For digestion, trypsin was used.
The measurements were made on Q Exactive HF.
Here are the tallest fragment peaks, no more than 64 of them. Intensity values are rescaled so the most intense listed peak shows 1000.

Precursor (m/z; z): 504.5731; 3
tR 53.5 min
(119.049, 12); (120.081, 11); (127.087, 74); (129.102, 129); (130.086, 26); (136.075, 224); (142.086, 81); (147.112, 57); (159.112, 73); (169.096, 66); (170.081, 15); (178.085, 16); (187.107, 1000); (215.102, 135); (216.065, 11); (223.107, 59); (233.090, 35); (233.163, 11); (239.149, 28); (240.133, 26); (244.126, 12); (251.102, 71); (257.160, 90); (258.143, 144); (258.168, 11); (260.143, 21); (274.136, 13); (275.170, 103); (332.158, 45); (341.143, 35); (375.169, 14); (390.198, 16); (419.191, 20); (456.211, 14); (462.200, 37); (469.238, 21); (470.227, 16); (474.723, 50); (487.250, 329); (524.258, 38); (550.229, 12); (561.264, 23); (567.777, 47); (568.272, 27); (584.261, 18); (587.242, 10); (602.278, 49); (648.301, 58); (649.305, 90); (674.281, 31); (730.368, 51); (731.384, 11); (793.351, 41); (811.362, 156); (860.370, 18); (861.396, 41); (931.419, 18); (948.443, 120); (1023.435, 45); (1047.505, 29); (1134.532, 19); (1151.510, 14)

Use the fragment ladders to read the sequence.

Since the precursor at m/z 504.5731 has charge 3+, its neutral mass is 1510.697 Da.

Beginning at water plus a proton (19.018), read the y ions from the C-terminus:
y1 147.112: +128.094 = K
y2 275.170: +128.058 = Q
y3 390.198: +115.028 = D
y4 487.250: +97.052 = P
y5 602.278: +115.028 = D
y6 730.368: +128.090 = K
y8 948.443: +218.075 = possibly A + M(+15.99), or M + S
y9 1047.505: +99.062 = V
y10 1134.532: +87.027 = S
MH+ - last y ion: 377.17 = a gap of unknown composition

Putting the steps together: <377.17>SV<218.075>KDPDQK. This is not a full sequence.

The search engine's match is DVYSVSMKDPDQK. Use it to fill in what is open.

DVY weighs 377.159, for the gap of 377.17.
SM weighs 218.073, for the gap of 218.075.
Calculated mass 1510.697 Da; observed 1510.697 Da.

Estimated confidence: 0.99
Explained peaks: {"129.10": "y1-H2O", "130.09": "y1-NH3", "136.08": "imm(Y)", "147.11": "y1", "187.11": "a2", "215.10": "b2", "223.11": "internal YS-CO", "233.09": "internal YS-H2O", "244.13": "y4++", "251.10": "internal YS", "257.16": "y2-H2O", "258.14": "y2-NH3", "260.14": "internal MK", "274.14": "internal SVS", "275.17": "y2", "341.14": "internal PDQ", "375.17": "internal MKD", "390.20": "y3", "462.20": "internal SMKD", "469.24": "y4-H2O", "470.23": "y4-NH3", "474.72": "y8++", "487.25": "y4", "524.26": "y9++", "567.78": "y10++", "584.26": "y5-H2O", "602.28": "y5", "649.31": "y11++", "730.37": "y6", "931.42": "y8-NH3", "948.44": "y8", "1047.51": "y9", "1134.53": "y10"}